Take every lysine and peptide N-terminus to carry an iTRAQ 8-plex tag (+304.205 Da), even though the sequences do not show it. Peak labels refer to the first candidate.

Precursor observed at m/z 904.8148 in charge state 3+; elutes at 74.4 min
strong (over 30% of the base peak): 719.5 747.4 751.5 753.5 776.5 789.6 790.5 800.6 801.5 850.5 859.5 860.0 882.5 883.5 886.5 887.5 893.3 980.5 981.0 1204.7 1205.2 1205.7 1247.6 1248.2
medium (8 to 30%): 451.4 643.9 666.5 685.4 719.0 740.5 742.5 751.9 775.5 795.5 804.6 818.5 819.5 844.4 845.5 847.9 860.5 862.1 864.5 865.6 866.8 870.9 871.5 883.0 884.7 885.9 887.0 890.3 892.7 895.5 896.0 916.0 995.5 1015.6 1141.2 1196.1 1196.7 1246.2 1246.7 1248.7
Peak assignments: 451.4 y1 | 666.5 y3 | 753.5 y4 | 882.5 y5 | 995.5 y6 | 865.6 b2 | 643.9 b5 2+ | 751.5 b7 2+ | 859.5 b9 2+ | 980.5 b11 2+ | 864.5 y5-H2O | 742.5 b7-H2O 2+
Peptide call: QKYEESQSELESSQK
Assignment confidence: 99%
Other possibilities: n/a
Elemental formula: C95[13C]21H190N29[15N]3O41 | Monoisotopic mass: 2711.4382 Da | Precursor mass error: -5.8 ppm | Share of listed intensity explained: 18% | Bond coverage: 8 of 14 | Residues the ladder does not order: Q1-K2, Y3-E5, S6-Q7, S8-E9, S13-Q14

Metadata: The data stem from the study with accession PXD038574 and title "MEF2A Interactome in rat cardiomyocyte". Sample from Rattus norvegicus. The sample: strain: Sprague Dawley; material: primary neonatal cardiomyocytes; treatment: anti-Flag immunoprecipitation; medium: DMEM/F12 with 10% fetal bovine serum; mixed conditions: 3 Flag-MEF2A transfected and 3 non-transfected control IPs. Proteins were digested with trypsin. Tandem mass spectra were obtained on Orbitrap Fusion by means of CID fragmentation. Low-resolution MS/MS; allow 0.5 m/z on fragment masses.